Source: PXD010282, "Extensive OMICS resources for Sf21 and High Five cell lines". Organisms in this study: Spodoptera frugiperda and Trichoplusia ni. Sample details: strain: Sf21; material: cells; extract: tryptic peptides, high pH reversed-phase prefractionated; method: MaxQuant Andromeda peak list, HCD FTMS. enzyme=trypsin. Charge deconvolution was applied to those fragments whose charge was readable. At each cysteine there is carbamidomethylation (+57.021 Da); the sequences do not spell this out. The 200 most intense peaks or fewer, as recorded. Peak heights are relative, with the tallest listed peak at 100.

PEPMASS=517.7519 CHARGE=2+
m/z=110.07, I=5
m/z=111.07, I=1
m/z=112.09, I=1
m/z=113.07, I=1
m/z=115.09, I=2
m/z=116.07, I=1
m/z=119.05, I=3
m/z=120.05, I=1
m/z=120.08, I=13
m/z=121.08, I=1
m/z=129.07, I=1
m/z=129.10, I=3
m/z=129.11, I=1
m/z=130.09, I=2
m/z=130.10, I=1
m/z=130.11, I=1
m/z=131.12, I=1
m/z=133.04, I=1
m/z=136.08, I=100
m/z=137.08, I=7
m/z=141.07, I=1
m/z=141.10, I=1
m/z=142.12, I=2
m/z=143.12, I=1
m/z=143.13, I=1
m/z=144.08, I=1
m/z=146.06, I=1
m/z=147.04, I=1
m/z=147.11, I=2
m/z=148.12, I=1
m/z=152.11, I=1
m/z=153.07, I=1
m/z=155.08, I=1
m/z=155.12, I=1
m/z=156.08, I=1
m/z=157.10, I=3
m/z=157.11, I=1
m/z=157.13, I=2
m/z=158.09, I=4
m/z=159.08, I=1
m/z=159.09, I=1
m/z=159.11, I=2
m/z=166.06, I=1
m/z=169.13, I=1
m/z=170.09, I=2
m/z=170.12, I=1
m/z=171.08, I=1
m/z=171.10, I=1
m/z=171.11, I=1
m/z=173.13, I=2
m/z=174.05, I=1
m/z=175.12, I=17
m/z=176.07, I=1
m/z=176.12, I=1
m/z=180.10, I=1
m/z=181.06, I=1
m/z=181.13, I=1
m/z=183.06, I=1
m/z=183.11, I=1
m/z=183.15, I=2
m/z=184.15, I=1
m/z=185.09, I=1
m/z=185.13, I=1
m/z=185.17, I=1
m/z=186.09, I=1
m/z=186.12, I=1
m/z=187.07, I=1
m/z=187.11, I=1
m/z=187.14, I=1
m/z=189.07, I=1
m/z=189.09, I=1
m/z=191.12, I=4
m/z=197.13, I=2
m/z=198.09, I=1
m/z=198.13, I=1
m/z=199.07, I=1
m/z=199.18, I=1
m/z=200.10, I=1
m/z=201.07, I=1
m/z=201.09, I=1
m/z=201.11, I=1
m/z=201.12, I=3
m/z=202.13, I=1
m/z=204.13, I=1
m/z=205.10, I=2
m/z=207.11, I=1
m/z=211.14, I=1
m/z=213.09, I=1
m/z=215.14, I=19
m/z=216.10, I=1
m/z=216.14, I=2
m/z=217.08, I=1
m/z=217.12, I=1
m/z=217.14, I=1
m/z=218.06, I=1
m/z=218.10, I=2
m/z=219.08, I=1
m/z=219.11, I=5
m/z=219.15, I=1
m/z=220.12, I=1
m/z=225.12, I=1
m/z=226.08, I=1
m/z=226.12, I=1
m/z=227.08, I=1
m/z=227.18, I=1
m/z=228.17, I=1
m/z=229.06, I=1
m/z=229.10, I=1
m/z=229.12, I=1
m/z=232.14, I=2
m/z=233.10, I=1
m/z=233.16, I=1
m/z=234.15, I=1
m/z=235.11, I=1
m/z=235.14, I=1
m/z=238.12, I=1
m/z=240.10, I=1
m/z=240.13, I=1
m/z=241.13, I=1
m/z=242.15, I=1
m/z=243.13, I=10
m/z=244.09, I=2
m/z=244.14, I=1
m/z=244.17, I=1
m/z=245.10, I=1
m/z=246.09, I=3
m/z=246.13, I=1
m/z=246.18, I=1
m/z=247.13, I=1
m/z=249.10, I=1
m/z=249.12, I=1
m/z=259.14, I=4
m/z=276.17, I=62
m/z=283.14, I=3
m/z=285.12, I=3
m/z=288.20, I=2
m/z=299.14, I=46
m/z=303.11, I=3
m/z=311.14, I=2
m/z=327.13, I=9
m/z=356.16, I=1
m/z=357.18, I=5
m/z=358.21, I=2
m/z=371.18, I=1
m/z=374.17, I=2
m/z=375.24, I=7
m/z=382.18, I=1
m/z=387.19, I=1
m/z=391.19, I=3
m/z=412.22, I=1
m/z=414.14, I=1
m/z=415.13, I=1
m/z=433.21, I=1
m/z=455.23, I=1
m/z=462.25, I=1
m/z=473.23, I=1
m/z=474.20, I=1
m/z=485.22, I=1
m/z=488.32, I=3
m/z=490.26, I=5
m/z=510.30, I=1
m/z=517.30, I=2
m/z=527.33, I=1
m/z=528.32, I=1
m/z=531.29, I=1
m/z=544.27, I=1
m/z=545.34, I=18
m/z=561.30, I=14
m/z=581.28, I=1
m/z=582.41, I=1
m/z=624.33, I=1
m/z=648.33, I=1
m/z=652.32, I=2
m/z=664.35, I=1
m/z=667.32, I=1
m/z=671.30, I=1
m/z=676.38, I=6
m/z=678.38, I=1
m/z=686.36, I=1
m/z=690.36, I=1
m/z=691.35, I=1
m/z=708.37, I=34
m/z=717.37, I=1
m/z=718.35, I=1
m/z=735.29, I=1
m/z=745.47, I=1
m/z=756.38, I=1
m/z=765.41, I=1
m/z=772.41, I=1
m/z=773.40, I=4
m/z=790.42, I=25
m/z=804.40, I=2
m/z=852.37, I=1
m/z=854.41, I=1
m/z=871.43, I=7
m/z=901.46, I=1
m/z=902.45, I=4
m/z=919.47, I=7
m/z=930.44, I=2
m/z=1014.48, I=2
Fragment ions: y1 (175.12) | y2 (276.17) | y3 (391.19) | y4 (490.26) | y5 (561.30) | y6 (708.37) | y7 (871.43) | b2 (327.13) | b3 (474.20) | y1-H2O (157.11) | y1-NH3 (158.09) | y2-NH3 (259.14) | y3-NH3 (374.17) | y4-NH3 (473.23) | y5-NH3 (544.27) | y6-H2O (690.36) | y7-NH3 (854.41) | a2 (299.14) | AV-CO internal (143.12) | AV internal (171.11) | DT-CO internal (189.09) | FA-CO internal (191.12) | DT-H2O internal (199.07) | DT internal (217.08) | FA internal (219.11) | YF-CO internal (283.14) | YF internal (311.14) | YFA internal (382.18) | FAVD internal (433.21) | imm. R-NH3 (112.09) | imm. F (120.08) | imm. R (129.11) | imm. Y (136.08) | imm. F 13C (121.08) | imm. Y 13C (137.08) | y1 13C (176.12) | FA internal 13C (220.12)
Suggested sequence: YYFAVDTR
Confidence: 99%
Explained intensity: 61%
Bonds covered: 7 of 7
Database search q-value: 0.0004
Precursor neutral mass: 1033.489 Da
Residues the ladder does not order: none